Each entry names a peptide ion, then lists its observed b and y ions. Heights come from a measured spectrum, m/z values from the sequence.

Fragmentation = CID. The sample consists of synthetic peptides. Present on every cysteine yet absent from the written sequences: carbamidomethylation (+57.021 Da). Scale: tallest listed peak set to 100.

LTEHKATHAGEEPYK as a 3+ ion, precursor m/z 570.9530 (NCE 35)
* m/z 204.118 | abundance 4 | annotation y3++
* m/z 215.139 | abundance 9 | annotation b2
* m/z 241.124 | abundance 1 | annotation b4++
* m/z 268.639 | abundance 2 | annotation y4++
* m/z 305.171 | abundance 2 | annotation b5++
* m/z 310.176 | abundance 5 | annotation y2
* m/z 333.161 | abundance 1 | annotation y5++
* m/z 344.182 | abundance 4 | annotation b3
* m/z 361.671 | abundance 4 | annotation y6++
* m/z 391.214 | abundance 3 | annotation b7++
* m/z 397.190 | abundance 4 | annotation y7++
* m/z 407.229 | abundance 34 | annotation y3
* m/z 459.743 | abundance 56 | annotation b8++
* m/z 465.719 | abundance 30 | annotation y8++
* m/z 481.241 | abundance 19 | annotation b4
* m/z 495.262 | abundance 60 | annotation b9++
* m/z 516.243 | abundance 16 | annotation y9++
* m/z 536.271 | abundance 100 | annotation y4
* m/z 551.762 | abundance 48 | annotation y10++
* m/z 588.294 | abundance 18 | annotation b11++
* m/z 609.336 | abundance 9 | annotation b5
* m/z 615.809 | abundance 30 | annotation y11++
* m/z 652.815 | abundance 50 | annotation b12++
* m/z 665.314 | abundance 12 | annotation y5
* m/z 680.373 | abundance 12 | annotation b6
* m/z 684.339 | abundance 80 | annotation y12++
* m/z 701.341 | abundance 21 | annotation b13++
* m/z 722.336 | abundance 61 | annotation y6
* m/z 748.860 | abundance 98 | annotation y13++
* m/z 781.420 | abundance 9 | annotation b7
* m/z 782.873 | abundance 53 | annotation b14++
* m/z 793.373 | abundance 63 | annotation y7
* m/z 799.384 | abundance 53 | annotation y14++
* m/z 918.479 | abundance 2 | annotation b8
* m/z 930.432 | abundance 5 | annotation y8
* m/z 989.516 | abundance 2 | annotation b9
* m/z 1031.479 | abundance 2 | annotation y9
* m/z 1102.516 | abundance 4 | annotation y10
* m/z 1175.580 | abundance 1 | annotation b11
* m/z 1230.611 | abundance 1 | annotation y11
* m/z 1304.623 | abundance 1 | annotation b12

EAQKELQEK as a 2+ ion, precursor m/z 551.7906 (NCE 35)
* m/z 201.087 | abundance 3 | annotation b2
* m/z 229.124 | abundance 8 | annotation b4++
* m/z 259.153 | abundance 1 | annotation y4++
* m/z 276.155 | abundance 25 | annotation y2
* m/z 293.645 | abundance 3 | annotation b5++
* m/z 329.146 | abundance 16 | annotation b3
* m/z 350.187 | abundance 12 | annotation b6++
* m/z 404.214 | abundance 17 | annotation y3
* m/z 451.751 | abundance 67 | annotation y7++
* m/z 457.241 | abundance 19 | annotation b4
* m/z 478.738 | abundance 14 | annotation b8++
* m/z 487.269 | abundance 100 | annotation y8++
* m/z 517.298 | abundance 72 | annotation y4
* m/z 586.283 | abundance 13 | annotation b5
* m/z 646.341 | abundance 95 | annotation y5
* m/z 699.367 | abundance 10 | annotation b6
* m/z 774.436 | abundance 94 | annotation y6
* m/z 827.426 | abundance 37 | annotation b7
* m/z 902.494 | abundance 23 | annotation y7
* m/z 956.468 | abundance 38 | annotation b8
* m/z 973.531 | abundance 2 | annotation y8

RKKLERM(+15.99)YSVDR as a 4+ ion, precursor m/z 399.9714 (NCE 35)
* m/z 143.105 | abundance 3 | annotation b2++
* m/z 175.119 | abundance 51 | annotation y1
* m/z 176.132 | abundance 5 | annotation b4+++
* m/z 195.111 | abundance 4 | annotation y3++
* m/z 207.153 | abundance 50 | annotation b3++
* m/z 219.147 | abundance 2 | annotation b5+++
* m/z 238.627 | abundance 2 | annotation y4++
* m/z 263.695 | abundance 24 | annotation b4++
* m/z 271.180 | abundance 6 | annotation b6+++
* m/z 285.203 | abundance 31 | annotation b2
* m/z 290.146 | abundance 40 | annotation y2
* m/z 314.820 | abundance 3 | annotation y7+++
* m/z 320.158 | abundance 10 | annotation y5++
* m/z 320.192 | abundance 10 | annotation b7+++
* m/z 328.216 | abundance 11 | annotation b5++
* m/z 357.834 | abundance 5 | annotation y8+++
* m/z 374.546 | abundance 30 | annotation b8+++
* m/z 389.214 | abundance 80 | annotation y3
* m/z 393.676 | abundance 21 | annotation y6++
* m/z 403.557 | abundance 2 | annotation b9+++
* m/z 406.267 | abundance 14 | annotation b6++
* m/z 413.298 | abundance 26 | annotation b3
* m/z 436.580 | abundance 20 | annotation b10+++
* m/z 438.227 | abundance 27 | annotation y10+++
* m/z 471.727 | abundance 22 | annotation y7++
* m/z 474.922 | abundance 100 | annotation b11+++
* m/z 476.246 | abundance 26 | annotation y4
* m/z 479.784 | abundance 5 | annotation b7++
* m/z 480.926 | abundance 14 | annotation y11+++
* m/z 526.382 | abundance 1 | annotation b4
* m/z 536.248 | abundance 43 | annotation y8++
* m/z 561.316 | abundance 58 | annotation b8++
* m/z 592.790 | abundance 74 | annotation y9++
* m/z 604.832 | abundance 2 | annotation b9++
* m/z 639.310 | abundance 7 | annotation y5
* m/z 654.366 | abundance 5 | annotation b10++
* m/z 655.425 | abundance 2 | annotation b5
* m/z 656.838 | abundance 7 | annotation y10++
* m/z 711.880 | abundance 2 | annotation b11++
* m/z 720.885 | abundance 1 | annotation y11++
* m/z 786.345 | abundance 1 | annotation y6
* m/z 942.446 | abundance 1 | annotation y7

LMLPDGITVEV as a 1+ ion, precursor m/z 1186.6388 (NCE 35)
* m/z 346.197 | abundance 1 | annotation y3
* m/z 447.245 | abundance 2 | annotation y4
* m/z 455.269 | abundance 1 | annotation b4
* m/z 560.329 | abundance 1 | annotation y5
* m/z 570.296 | abundance 2 | annotation b5
* m/z 617.350 | abundance 4 | annotation y6
* m/z 627.317 | abundance 17 | annotation b6
* m/z 732.377 | abundance 1 | annotation y7
* m/z 740.401 | abundance 43 | annotation b7
* m/z 829.430 | abundance 83 | annotation y8
* m/z 841.449 | abundance 14 | annotation b8
* m/z 940.517 | abundance 100 | annotation b9
* m/z 942.514 | abundance 52 | annotation y9
* m/z 1069.560 | abundance 59 | annotation b10
* m/z 1073.555 | abundance 1 | annotation y10

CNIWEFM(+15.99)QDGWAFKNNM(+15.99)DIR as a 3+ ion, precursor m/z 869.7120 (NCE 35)
* m/z 275.081 | abundance 38 | annotation b2
* m/z 288.203 | abundance 45 | annotation y2
* m/z 388.165 | abundance 100 | annotation b3
* m/z 403.230 | abundance 2 | annotation y3
* m/z 453.727 | abundance 5 | annotation y7++
* m/z 527.261 | abundance 14 | annotation y8++
* m/z 550.265 | abundance 3 | annotation y4
* m/z 562.779 | abundance 30 | annotation y9++
* m/z 574.244 | abundance 29 | annotation b4
* m/z 655.819 | abundance 3 | annotation y10++
* m/z 664.308 | abundance 5 | annotation y5
* m/z 684.330 | abundance 61 | annotation y11++
* m/z 703.287 | abundance 29 | annotation b5
* m/z 778.351 | abundance 38 | annotation y6
* m/z 850.355 | abundance 15 | annotation b6
* m/z 906.446 | abundance 8 | annotation y7
* m/z 915.392 | abundance 1 | annotation b14++
* m/z 997.391 | abundance 7 | annotation b7
* m/z 1029.435 | abundance 4 | annotation b16++
* m/z 1053.515 | abundance 6 | annotation y8
* m/z 1102.953 | abundance 24 | annotation b17++
* m/z 1124.552 | abundance 6 | annotation y9
* m/z 1125.449 | abundance 7 | annotation b8
* m/z 1217.008 | abundance 1 | annotation b19++
* m/z 1240.476 | abundance 10 | annotation b9
* m/z 1297.498 | abundance 2 | annotation b10
* m/z 1310.631 | abundance 1 | annotation y10
* m/z 1367.652 | abundance 12 | annotation y11
* m/z 1483.577 | abundance 4 | annotation b11
* m/z 1554.614 | abundance 4 | annotation b12
* m/z 1610.738 | abundance 1 | annotation y13
* m/z 1701.682 | abundance 3 | annotation b13

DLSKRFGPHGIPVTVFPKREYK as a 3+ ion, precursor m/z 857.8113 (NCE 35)
* m/z 298.164 | abundance 2 | annotation y4++
* m/z 310.176 | abundance 5 | annotation y2
* m/z 316.150 | abundance 1 | annotation b3
* m/z 362.211 | abundance 1 | annotation y5++
* m/z 374.211 | abundance 1 | annotation b6++
* m/z 439.219 | abundance 1 | annotation y3
* m/z 444.245 | abundance 2 | annotation b4
* m/z 451.248 | abundance 1 | annotation b8++
* m/z 484.272 | abundance 2 | annotation y7++
* m/z 519.778 | abundance 12 | annotation b9++
* m/z 533.806 | abundance 7 | annotation y8++
* m/z 548.288 | abundance 14 | annotation b10++
* m/z 584.330 | abundance 8 | annotation y9++
* m/z 600.346 | abundance 6 | annotation b5
* m/z 604.830 | abundance 100 | annotation b11++
* m/z 633.864 | abundance 3 | annotation y10++
* m/z 653.357 | abundance 9 | annotation b12++
* m/z 682.390 | abundance 65 | annotation y11++
* m/z 702.891 | abundance 21 | annotation b13++
* m/z 723.415 | abundance 4 | annotation y5
* m/z 738.932 | abundance 6 | annotation y12++
* m/z 747.415 | abundance 6 | annotation b6
* m/z 753.415 | abundance 16 | annotation b14++
* m/z 802.949 | abundance 30 | annotation b15++
* m/z 804.436 | abundance 13 | annotation b7
* m/z 820.468 | abundance 58 | annotation y6
* m/z 876.483 | abundance 29 | annotation b16++
* m/z 884.499 | abundance 6 | annotation y15++
* m/z 901.489 | abundance 2 | annotation b8
* m/z 967.536 | abundance 37 | annotation y7
* m/z 986.544 | abundance 11 | annotation y17++
* m/z 989.057 | abundance 7 | annotation b18++
* m/z 1038.548 | abundance 10 | annotation b9
* m/z 1064.594 | abundance 5 | annotation y18++
* m/z 1066.604 | abundance 16 | annotation y8
* m/z 1095.569 | abundance 5 | annotation b10
* m/z 1128.642 | abundance 3 | annotation y19++
* m/z 1131.629 | abundance 24 | annotation b20++
* m/z 1167.652 | abundance 22 | annotation y9
* m/z 1172.158 | abundance 5 | annotation y20++
* m/z 1208.653 | abundance 61 | annotation b11
* m/z 1213.161 | abundance 17 | annotation b21++
* m/z 1228.700 | abundance 1 | annotation y21++
* m/z 1266.720 | abundance 6 | annotation y10
* m/z 1363.773 | abundance 83 | annotation y11
* m/z 1404.775 | abundance 1 | annotation b13
* m/z 1476.857 | abundance 1 | annotation y12
* m/z 1505.822 | abundance 1 | annotation b14
* m/z 1533.879 | abundance 2 | annotation y13
* m/z 1604.891 | abundance 1 | annotation b15
* m/z 1670.938 | abundance 1 | annotation y14
* m/z 1751.959 | abundance 1 | annotation b16
* m/z 1767.990 | abundance 1 | annotation y15
* m/z 1977.107 | abundance 1 | annotation b18

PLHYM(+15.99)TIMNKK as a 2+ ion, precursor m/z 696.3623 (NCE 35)
* m/z 211.144 | abundance 1 | annotation b2
* m/z 275.208 | abundance 2 | annotation y2
* m/z 317.191 | abundance 1 | annotation y5++
* m/z 348.203 | abundance 11 | annotation b3
* m/z 380.178 | abundance 1 | annotation b6++
* m/z 389.251 | abundance 7 | annotation y3
* m/z 441.233 | abundance 1 | annotation y7++
* m/z 502.241 | abundance 4 | annotation b8++
* m/z 511.266 | abundance 9 | annotation b4
* m/z 520.291 | abundance 11 | annotation y4
* m/z 522.764 | abundance 5 | annotation y8++
* m/z 559.262 | abundance 30 | annotation b9++
* m/z 591.294 | abundance 100 | annotation y9++
* m/z 623.310 | abundance 18 | annotation b10++
* m/z 633.375 | abundance 9 | annotation y5
* m/z 647.836 | abundance 19 | annotation y10++
* m/z 658.302 | abundance 7 | annotation b5
* m/z 734.423 | abundance 7 | annotation y6
* m/z 759.349 | abundance 3 | annotation b6
* m/z 872.433 | abundance 13 | annotation b7
* m/z 881.458 | abundance 18 | annotation y7
* m/z 1003.474 | abundance 14 | annotation b8
* m/z 1044.522 | abundance 29 | annotation y8
* m/z 1117.517 | abundance 14 | annotation b9
* m/z 1181.581 | abundance 11 | annotation y9
* m/z 1245.612 | abundance 10 | annotation b10
* m/z 1294.665 | abundance 1 | annotation y10

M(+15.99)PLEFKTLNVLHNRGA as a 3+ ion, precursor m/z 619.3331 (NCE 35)
* m/z 209.114 | abundance 1 | annotation y4++
* m/z 245.095 | abundance 9 | annotation b2
* m/z 277.643 | abundance 14 | annotation y5++
* m/z 303.178 | abundance 2 | annotation y3
* m/z 334.185 | abundance 16 | annotation y6++
* m/z 358.180 | abundance 11 | annotation b3
* m/z 383.720 | abundance 7 | annotation y7++
* m/z 417.220 | abundance 32 | annotation y4
* m/z 432.220 | abundance 1 | annotation b7++
* m/z 440.741 | abundance 13 | annotation y8++
* m/z 487.222 | abundance 11 | annotation b4
* m/z 488.762 | abundance 7 | annotation b8++
* m/z 497.283 | abundance 12 | annotation y9++
* m/z 545.784 | abundance 5 | annotation b9++
* m/z 547.807 | abundance 28 | annotation y10++
* m/z 554.279 | abundance 92 | annotation y5
* m/z 611.854 | abundance 4 | annotation y11++
* m/z 634.291 | abundance 13 | annotation b5
* m/z 651.860 | abundance 10 | annotation b11++
* m/z 667.363 | abundance 53 | annotation y6
* m/z 685.389 | abundance 64 | annotation y12++
* m/z 720.389 | abundance 15 | annotation b12++
* m/z 749.910 | abundance 100 | annotation y13++
* m/z 762.385 | abundance 4 | annotation b6
* m/z 766.432 | abundance 12 | annotation y7
* m/z 777.411 | abundance 2 | annotation b13++
* m/z 806.452 | abundance 70 | annotation y14++
* m/z 854.978 | abundance 55 | annotation y15++
* m/z 855.461 | abundance 55 | annotation b14++
* m/z 863.433 | abundance 3 | annotation b7
* m/z 880.475 | abundance 14 | annotation y8
* m/z 883.972 | abundance 2 | annotation b15++
* m/z 976.517 | abundance 3 | annotation b8
* m/z 993.559 | abundance 3 | annotation y9
* m/z 1090.560 | abundance 3 | annotation b9
* m/z 1094.607 | abundance 4 | annotation y10
* m/z 1189.629 | abundance 3 | annotation b10
* m/z 1222.702 | abundance 1 | annotation y11
* m/z 1302.713 | abundance 2 | annotation b11
* m/z 1369.770 | abundance 1 | annotation y12
* m/z 1439.771 | abundance 1 | annotation b12

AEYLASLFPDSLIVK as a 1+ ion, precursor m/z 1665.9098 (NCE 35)
* m/z 472.349 | abundance 1 | annotation y4
* m/z 477.234 | abundance 1 | annotation b4
* m/z 548.271 | abundance 4 | annotation b5
* m/z 559.381 | abundance 26 | annotation y5
* m/z 635.304 | abundance 3 | annotation b6
* m/z 674.408 | abundance 2 | annotation y6
* m/z 748.388 | abundance 7 | annotation b7
* m/z 771.461 | abundance 100 | annotation y7
* m/z 895.456 | abundance 18 | annotation b8
* m/z 918.529 | abundance 46 | annotation y8
* m/z 992.509 | abundance 2 | annotation b9
* m/z 1031.614 | abundance 13 | annotation y9
* m/z 1107.536 | abundance 4 | annotation b10
* m/z 1118.646 | abundance 26 | annotation y10
* m/z 1189.683 | abundance 15 | annotation y11
* m/z 1194.568 | abundance 3 | annotation b11
* m/z 1302.767 | abundance 10 | annotation y12
* m/z 1307.652 | abundance 6 | annotation b12
* m/z 1420.736 | abundance 9 | annotation b13
* m/z 1465.830 | abundance 35 | annotation y13
* m/z 1519.804 | abundance 8 | annotation b14
* m/z 1594.873 | abundance 1 | annotation y14

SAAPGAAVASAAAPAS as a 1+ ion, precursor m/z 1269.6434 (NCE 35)
* m/z 384.188 | abundance 1 | annotation b5
* m/z 416.214 | abundance 1 | annotation y5
* m/z 455.225 | abundance 1 | annotation b6
* m/z 487.251 | abundance 1 | annotation y6
* m/z 526.262 | abundance 1 | annotation b7
* m/z 574.283 | abundance 1 | annotation y7
* m/z 625.330 | abundance 4 | annotation b8
* m/z 645.320 | abundance 1 | annotation y8
* m/z 696.367 | abundance 10 | annotation b9
* m/z 744.389 | abundance 1 | annotation y9
* m/z 783.400 | abundance 3 | annotation b10
* m/z 815.426 | abundance 1 | annotation y10
* m/z 854.437 | abundance 12 | annotation b11
* m/z 886.463 | abundance 1 | annotation y11
* m/z 925.474 | abundance 24 | annotation b12
* m/z 943.484 | abundance 1 | annotation y12
* m/z 996.511 | abundance 100 | annotation b13
* m/z 1040.537 | abundance 13 | annotation y13
* m/z 1093.564 | abundance 2 | annotation b14
* m/z 1111.574 | abundance 4 | annotation y14
* m/z 1164.601 | abundance 10 | annotation b15
* m/z 1182.611 | abundance 1 | annotation y15

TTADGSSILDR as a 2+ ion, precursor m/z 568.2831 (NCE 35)
* m/z 175.119 | abundance 11 | annotation y1
* m/z 203.103 | abundance 23 | annotation b2
* m/z 274.140 | abundance 3 | annotation b3
* m/z 290.146 | abundance 14 | annotation y2
* m/z 374.203 | abundance 1 | annotation y7++
* m/z 389.167 | abundance 18 | annotation b4
* m/z 403.230 | abundance 29 | annotation y3
* m/z 431.717 | abundance 1 | annotation y8++
* m/z 446.188 | abundance 4 | annotation b5
* m/z 467.235 | abundance 20 | annotation y9++
* m/z 516.314 | abundance 16 | annotation y4
* m/z 517.759 | abundance 11 | annotation y10++
* m/z 533.220 | abundance 8 | annotation b6
* m/z 603.346 | abundance 33 | annotation y5
* m/z 620.252 | abundance 2 | annotation b7
* m/z 690.378 | abundance 16 | annotation y6
* m/z 733.336 | abundance 6 | annotation b8
* m/z 747.400 | abundance 43 | annotation y7
* m/z 846.420 | abundance 4 | annotation b9
* m/z 862.427 | abundance 43 | annotation y8
* m/z 933.464 | abundance 100 | annotation y9
* m/z 961.447 | abundance 4 | annotation b10
* m/z 1034.511 | abundance 1 | annotation y10

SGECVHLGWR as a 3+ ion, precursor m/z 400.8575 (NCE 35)
* m/z 145.061 | abundance 15 | annotation b2
* m/z 175.119 | abundance 39 | annotation y1
* m/z 181.103 | abundance 1 | annotation y2++
* m/z 266.156 | abundance 2 | annotation y4++
* m/z 274.103 | abundance 8 | annotation b3
* m/z 334.685 | abundance 46 | annotation y5++
* m/z 361.198 | abundance 3 | annotation y2
* m/z 384.219 | abundance 59 | annotation y6++
* m/z 392.176 | abundance 54 | annotation b7++
* m/z 418.220 | abundance 16 | annotation y3
* m/z 420.687 | abundance 7 | annotation b8++
* m/z 434.134 | abundance 6 | annotation b4
* m/z 464.235 | abundance 100 | annotation y7++
* m/z 528.756 | abundance 35 | annotation y8++
* m/z 531.304 | abundance 8 | annotation y4
* m/z 533.202 | abundance 5 | annotation b5
* m/z 557.267 | abundance 76 | annotation y9++
* m/z 668.363 | abundance 4 | annotation y5
* m/z 670.261 | abundance 1 | annotation b6
* m/z 767.431 | abundance 1 | annotation y6
* m/z 927.462 | abundance 1 | annotation y7

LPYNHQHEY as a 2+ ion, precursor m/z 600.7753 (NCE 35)
* m/z 182.081 | abundance 15 | annotation y1
* m/z 211.144 | abundance 4 | annotation b2
* m/z 311.124 | abundance 5 | annotation y2
* m/z 357.154 | abundance 2 | annotation y5++
* m/z 374.207 | abundance 4 | annotation b3
* m/z 377.188 | abundance 1 | annotation b6++
* m/z 414.175 | abundance 3 | annotation y6++
* m/z 445.717 | abundance 15 | annotation b7++
* m/z 448.183 | abundance 11 | annotation y3
* m/z 488.250 | abundance 36 | annotation b4
* m/z 495.707 | abundance 17 | annotation y7++
* m/z 544.233 | abundance 100 | annotation y8++
* m/z 576.241 | abundance 6 | annotation y4
* m/z 625.309 | abundance 9 | annotation b5
* m/z 713.300 | abundance 9 | annotation y5
* m/z 753.368 | abundance 15 | annotation b6
* m/z 827.343 | abundance 10 | annotation y6
* m/z 890.427 | abundance 24 | annotation b7
* m/z 990.406 | abundance 12 | annotation y7
* m/z 1087.459 | abundance 3 | annotation y8

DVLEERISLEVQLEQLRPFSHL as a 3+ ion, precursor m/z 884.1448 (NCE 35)
* m/z 252.134 | abundance 1 | annotation y4++
* m/z 269.161 | abundance 3 | annotation y2
* m/z 328.187 | abundance 1 | annotation b3
* m/z 356.193 | abundance 3 | annotation y3
* m/z 378.711 | abundance 1 | annotation y6++
* m/z 428.232 | abundance 1 | annotation b7++
* m/z 435.253 | abundance 1 | annotation y7++
* m/z 457.229 | abundance 1 | annotation b4
* m/z 471.748 | abundance 1 | annotation b8++
* m/z 499.283 | abundance 4 | annotation y8++
* m/z 503.261 | abundance 1 | annotation y4
* m/z 528.290 | abundance 2 | annotation b9++
* m/z 563.804 | abundance 2 | annotation y9++
* m/z 586.272 | abundance 1 | annotation b5
* m/z 592.812 | abundance 6 | annotation b10++
* m/z 600.314 | abundance 22 | annotation y5
* m/z 620.346 | abundance 4 | annotation y10++
* m/z 642.346 | abundance 4 | annotation b11++
* m/z 684.375 | abundance 2 | annotation y11++
* m/z 706.375 | abundance 3 | annotation b12++
* m/z 733.909 | abundance 7 | annotation y12++
* m/z 742.373 | abundance 4 | annotation b6
* m/z 756.415 | abundance 17 | annotation y6
* m/z 762.917 | abundance 6 | annotation b13++
* m/z 798.431 | abundance 3 | annotation y13++
* m/z 827.438 | abundance 4 | annotation b14++
* m/z 855.457 | abundance 8 | annotation b7
* m/z 869.499 | abundance 13 | annotation y7
* m/z 891.468 | abundance 1 | annotation b15++
* m/z 898.489 | abundance 2 | annotation y15++
* m/z 942.489 | abundance 7 | annotation b8
* m/z 948.010 | abundance 4 | annotation b16++
* m/z 955.031 | abundance 3 | annotation y16++
* m/z 997.558 | abundance 14 | annotation y8
* m/z 1026.060 | abundance 100 | annotation b17++
* m/z 1033.081 | abundance 5 | annotation y17++
* m/z 1055.573 | abundance 10 | annotation b9
* m/z 1074.587 | abundance 2 | annotation b18++
* m/z 1097.603 | abundance 5 | annotation y18++
* m/z 1126.600 | abundance 19 | annotation y9
* m/z 1148.121 | abundance 30 | annotation b19++
* m/z 1162.124 | abundance 2 | annotation y19++
* m/z 1184.616 | abundance 26 | annotation b10
* m/z 1191.637 | abundance 59 | annotation b20++
* m/z 1218.666 | abundance 5 | annotation y20++
* m/z 1239.684 | abundance 11 | annotation y10
* m/z 1260.166 | abundance 5 | annotation b21++
* m/z 1283.684 | abundance 13 | annotation b11
* m/z 1367.743 | abundance 4 | annotation y11
* m/z 1411.743 | abundance 8 | annotation b12
* m/z 1466.811 | abundance 1 | annotation y12
* m/z 1524.827 | abundance 2 | annotation b13
* m/z 1595.854 | abundance 1 | annotation y13
* m/z 1653.869 | abundance 3 | annotation b14
* m/z 1781.928 | abundance 1 | annotation b15
* m/z 1795.970 | abundance 1 | annotation y15
* m/z 1895.012 | abundance 1 | annotation b16